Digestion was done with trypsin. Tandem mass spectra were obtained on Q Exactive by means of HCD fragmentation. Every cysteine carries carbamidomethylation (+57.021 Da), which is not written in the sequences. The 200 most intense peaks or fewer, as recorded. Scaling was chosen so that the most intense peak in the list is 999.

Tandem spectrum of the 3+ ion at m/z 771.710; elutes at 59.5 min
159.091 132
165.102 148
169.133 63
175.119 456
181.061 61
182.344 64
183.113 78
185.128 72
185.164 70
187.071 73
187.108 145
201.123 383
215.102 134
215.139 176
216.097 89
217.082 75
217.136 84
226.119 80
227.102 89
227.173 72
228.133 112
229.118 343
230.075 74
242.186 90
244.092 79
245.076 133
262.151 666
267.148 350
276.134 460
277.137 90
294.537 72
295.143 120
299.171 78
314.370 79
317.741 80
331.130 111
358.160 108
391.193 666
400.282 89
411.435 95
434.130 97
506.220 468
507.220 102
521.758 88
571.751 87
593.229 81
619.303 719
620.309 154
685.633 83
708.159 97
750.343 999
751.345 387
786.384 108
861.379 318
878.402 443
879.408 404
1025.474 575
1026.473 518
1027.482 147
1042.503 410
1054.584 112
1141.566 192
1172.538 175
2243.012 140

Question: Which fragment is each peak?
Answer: 175.119 y1 +R, 262.151 y2 +S, 391.193 y3 +E, 506.220 y4 +D, 619.303 y5 +L, 750.343 y6 +M, 878.402 y7 +Q, 1025.474 y8 +F, 1172.538 y9 +F, 242.186 b2 +LK, 1042.503 b9, 521.758 b9²⁺, 1141.566 b10 +V, 861.379 y7-NH3, 187.108 int. DV-CO, 201.123 int. LD-CO, 215.102 int. DV, 217.082 int. ES, 228.133 int. NL, 229.118 int. LD, 230.075 int. DN, 245.076 int. ED, 267.148 int. FF-CO, 276.134 int. FQ, 295.143 int. FF, 358.160 int. LED, 277.137 int. FQ+i, 507.220 y4+i, 620.309 y5+i, 751.345 y6+i, 879.408 y7+i, 1026.473 y8+i, 1027.482 y8+2i

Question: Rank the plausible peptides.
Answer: LKDVDNLEDVFFQMLDESR
Assignment confidence: 99%

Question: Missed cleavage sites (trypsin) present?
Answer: n = 1; after K2.

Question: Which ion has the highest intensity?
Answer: The peak at m/z 750.343 is y6: the last 6 residues (MLDESR), charge 1+.

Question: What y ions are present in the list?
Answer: y1, y2, y3, y4, y5, y6, y7, y8 and y9.